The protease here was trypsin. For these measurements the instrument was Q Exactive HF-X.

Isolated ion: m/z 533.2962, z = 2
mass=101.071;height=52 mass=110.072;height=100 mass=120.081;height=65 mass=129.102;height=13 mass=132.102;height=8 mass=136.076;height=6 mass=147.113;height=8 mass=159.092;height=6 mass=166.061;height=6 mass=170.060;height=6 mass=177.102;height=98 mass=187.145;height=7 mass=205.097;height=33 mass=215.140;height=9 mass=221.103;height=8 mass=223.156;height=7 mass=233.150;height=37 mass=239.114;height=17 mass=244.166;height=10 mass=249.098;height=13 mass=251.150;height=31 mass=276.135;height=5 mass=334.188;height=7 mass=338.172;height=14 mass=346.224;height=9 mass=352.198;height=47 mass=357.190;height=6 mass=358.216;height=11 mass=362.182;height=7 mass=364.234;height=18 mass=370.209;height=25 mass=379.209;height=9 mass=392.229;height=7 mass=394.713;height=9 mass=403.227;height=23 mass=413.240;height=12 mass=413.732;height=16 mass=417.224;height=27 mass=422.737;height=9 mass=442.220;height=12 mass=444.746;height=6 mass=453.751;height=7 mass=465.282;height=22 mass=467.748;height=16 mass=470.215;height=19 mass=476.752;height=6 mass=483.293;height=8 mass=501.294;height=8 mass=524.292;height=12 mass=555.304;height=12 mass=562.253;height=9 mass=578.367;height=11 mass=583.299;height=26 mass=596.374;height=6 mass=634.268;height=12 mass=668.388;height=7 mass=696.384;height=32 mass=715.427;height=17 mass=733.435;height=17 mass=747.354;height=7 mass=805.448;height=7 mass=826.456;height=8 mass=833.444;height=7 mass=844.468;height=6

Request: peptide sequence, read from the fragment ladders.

The precursor ion (m/z 533.2962, charge 2+) has a neutral mass of 1064.578 Da.

y ions in order from the C-terminus, measured from water plus a proton (19.018):
y1 132.102: +113.084 = L/I
y2 233.150: +101.048 = T
y3 370.209: +137.059 = H
y4 483.293: +113.084 = L/I
y5 596.374: +113.081 = L/I
y6 733.435: +137.061 = H
Remainder from the last y ion to MH+: 332.15 = an unread stretch

The b series is read from the N-terminus and starts from a proton (1.007):
b2 205.097: +204.090 = a gap that could be F + G
b4 470.215: +265.118 = a gap that could be H + Q
b5 583.299: +113.084 = L/I
b6 696.384: +113.085 = L/I
b7 833.444: +137.060 = H
What is left from the last b ion to MH+ less water: 214.13 = a gap that could be L/I + T

Joining the ladders at b 205.097 and y 733.435: 128.06 = Q

Putting the steps together: [204.090]QHLLHTL. This is not a full sequence. Any L could be I.

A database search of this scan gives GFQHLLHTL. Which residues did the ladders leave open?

- GF: calculated 204.090, observed 204.090
Calculated mass 1064.577 Da; observed 1064.578 Da.

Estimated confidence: confident
Assignments: 101.071 (imm(Q)); 110.072 (imm(H)); 120.081 (imm(F)); 132.102 (y1); 177.102 (a2); 205.097 (b2); 215.140 (y2-H2O); 221.103 (internal HT-H2O); 223.156 (internal HL-CO); 233.150 (y2); 239.114 (internal HT); 251.150 (internal HL); 276.135 (internal FQ); 352.198 (y3-H2O); 358.216 (y6-H2O^2); 364.234 (internal HLL); 370.209 (y3); 379.209 (internal QHL); 417.224 (b7^2); 422.737 (y7-NH3^2); 442.220 (a4); 465.282 (y4-H2O); 467.748 (b8^2); 470.215 (b4); 483.293 (y4); 501.294 (internal HLLH); 524.292 (parent-H2O^2); 555.304 (a5); 578.367 (y5-H2O); 583.299 (b5); 596.374 (y5); 668.388 (a6); 696.384 (b6); 715.427 (y6-H2O); 733.435 (y6); 805.448 (a7); 833.444 (b7); 844.468 (y7-NH3)